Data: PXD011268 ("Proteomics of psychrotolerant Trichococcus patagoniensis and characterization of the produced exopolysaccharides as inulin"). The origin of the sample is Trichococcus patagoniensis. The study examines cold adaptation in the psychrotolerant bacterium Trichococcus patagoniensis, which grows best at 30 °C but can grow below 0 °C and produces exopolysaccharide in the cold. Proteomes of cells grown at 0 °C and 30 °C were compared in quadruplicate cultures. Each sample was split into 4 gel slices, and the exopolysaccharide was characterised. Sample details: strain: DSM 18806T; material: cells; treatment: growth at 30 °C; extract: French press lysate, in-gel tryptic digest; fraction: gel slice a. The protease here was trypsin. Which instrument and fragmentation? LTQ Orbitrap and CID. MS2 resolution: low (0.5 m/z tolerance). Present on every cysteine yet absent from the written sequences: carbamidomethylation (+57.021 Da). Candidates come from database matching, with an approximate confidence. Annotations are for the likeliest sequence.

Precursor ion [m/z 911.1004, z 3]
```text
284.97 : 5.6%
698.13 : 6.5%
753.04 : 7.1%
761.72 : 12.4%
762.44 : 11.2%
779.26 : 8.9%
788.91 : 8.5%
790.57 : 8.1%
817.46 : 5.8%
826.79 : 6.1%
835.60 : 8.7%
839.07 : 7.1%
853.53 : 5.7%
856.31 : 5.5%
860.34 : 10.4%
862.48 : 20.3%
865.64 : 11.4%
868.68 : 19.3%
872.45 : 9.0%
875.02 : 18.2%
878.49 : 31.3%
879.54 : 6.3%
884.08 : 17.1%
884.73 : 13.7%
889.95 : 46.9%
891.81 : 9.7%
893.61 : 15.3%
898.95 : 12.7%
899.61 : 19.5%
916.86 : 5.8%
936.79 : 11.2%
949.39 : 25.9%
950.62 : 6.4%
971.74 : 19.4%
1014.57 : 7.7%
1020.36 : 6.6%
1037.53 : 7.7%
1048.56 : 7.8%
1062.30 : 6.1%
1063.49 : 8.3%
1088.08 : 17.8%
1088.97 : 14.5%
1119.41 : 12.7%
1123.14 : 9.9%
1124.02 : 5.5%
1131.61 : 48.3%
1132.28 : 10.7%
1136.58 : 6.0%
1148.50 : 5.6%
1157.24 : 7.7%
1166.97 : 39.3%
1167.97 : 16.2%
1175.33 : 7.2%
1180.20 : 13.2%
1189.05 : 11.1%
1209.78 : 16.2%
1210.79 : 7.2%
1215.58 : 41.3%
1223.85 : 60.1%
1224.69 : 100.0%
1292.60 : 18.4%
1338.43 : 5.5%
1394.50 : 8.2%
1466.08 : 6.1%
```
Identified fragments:
284.97 → b2
698.13 → y13^2
761.72 → b15^2
779.26 → y7
835.60 → b16^2
860.34 → b8
862.48 → b25^3 or y25^3
891.81 → b17^2
898.95 → y17-18^2
936.79 → y18^2
949.39 → y9
1037.53 → y20^2
1048.56 → b10
1088.08 → y21^2
1119.41 → b11
1131.61 → y22^2
1166.97 → y23^2
1180.20 → b23-18^2
1189.05 → b23^2
1209.78 → y11
1210.79 → y11 isotope
1223.85 → y24^2
1292.60 → y25^2
1394.50 → y13
Plausible peptides:
1. M(ox)HNASTMAGMAFANAFLGISHSIAHK	0.99
Precursor error: -1.3 ppm
Intensity explained: 41%
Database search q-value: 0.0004
From protein: Aldehyde-alcohol dehydrogenase (C8U37_1337, A0A2T5I843)
Protein positions: 709-734
Protein's organism: Trichococcus patagoniensis
Neutral mass: 2730.279 Da
Order not fixed by the main ion series: M7-A8, G9-M10, F12-A13, N14-A15, G18-I19, S20-I23, A24-K26